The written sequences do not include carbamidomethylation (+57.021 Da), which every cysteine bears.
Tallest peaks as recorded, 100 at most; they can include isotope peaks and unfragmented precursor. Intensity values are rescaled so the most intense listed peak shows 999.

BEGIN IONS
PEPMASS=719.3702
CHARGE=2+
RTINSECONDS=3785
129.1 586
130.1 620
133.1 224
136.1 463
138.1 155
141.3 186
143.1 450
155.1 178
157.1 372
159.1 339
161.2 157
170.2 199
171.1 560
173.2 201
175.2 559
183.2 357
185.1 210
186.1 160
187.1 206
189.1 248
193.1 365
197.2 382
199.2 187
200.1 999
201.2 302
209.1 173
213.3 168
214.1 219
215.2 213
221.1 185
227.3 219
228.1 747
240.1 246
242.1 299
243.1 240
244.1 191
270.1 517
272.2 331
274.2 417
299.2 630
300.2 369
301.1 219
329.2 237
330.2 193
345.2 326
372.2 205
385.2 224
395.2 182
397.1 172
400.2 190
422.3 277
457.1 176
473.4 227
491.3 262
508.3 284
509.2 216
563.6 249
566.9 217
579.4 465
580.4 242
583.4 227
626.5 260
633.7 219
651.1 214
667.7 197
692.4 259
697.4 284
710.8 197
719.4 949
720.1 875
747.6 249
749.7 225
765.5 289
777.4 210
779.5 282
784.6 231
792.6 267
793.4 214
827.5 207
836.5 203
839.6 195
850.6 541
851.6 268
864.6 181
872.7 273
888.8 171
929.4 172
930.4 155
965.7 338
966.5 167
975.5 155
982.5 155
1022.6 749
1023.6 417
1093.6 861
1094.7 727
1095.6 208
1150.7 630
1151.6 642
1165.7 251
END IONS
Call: STVGAGDASLAGYLR - 99%
Modified residues: none
Formula: C61H100N18O22
Calculated mass: 1436.7260 Da
Explained intensity: 29%
Bonds covered: 11 of 14
Protein match: 1-phosphofructokinase (MSMEG_0086, A0QNL4)
Position in protein: 258-272
Species: Mycolicibacterium smegmatis
Peak assignments: Imm-Y (136.1); y1-18 (157.1); a2 (161.2); b2-18 (171.1); y1 (175.2); b2 (189.1); b3-18 or y2-18 (270.1); b4 (345.2); b6 (473.4); y4 (508.3); y5 (579.4); y6 (692.4); y7 (779.5); y8 (850.6); y8+i (851.6); y9 (965.7); y10 (1022.6); y10+i (1023.6); y11 (1093.6); y11+i (1094.7); y12 (1150.7)

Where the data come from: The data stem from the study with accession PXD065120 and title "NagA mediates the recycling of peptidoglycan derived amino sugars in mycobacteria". The sample originates from Mycolicibacterium smegmatis. Sample details: material: whole cells; medium: Middlebrook 7H9; time: mid-exponential phase (OD600 0.8); genotype: wild type. Peptides were generated by digestion with trypsin. MS instrument: Orbitrap Fusion. Fragment tolerance: 0.5 m/z.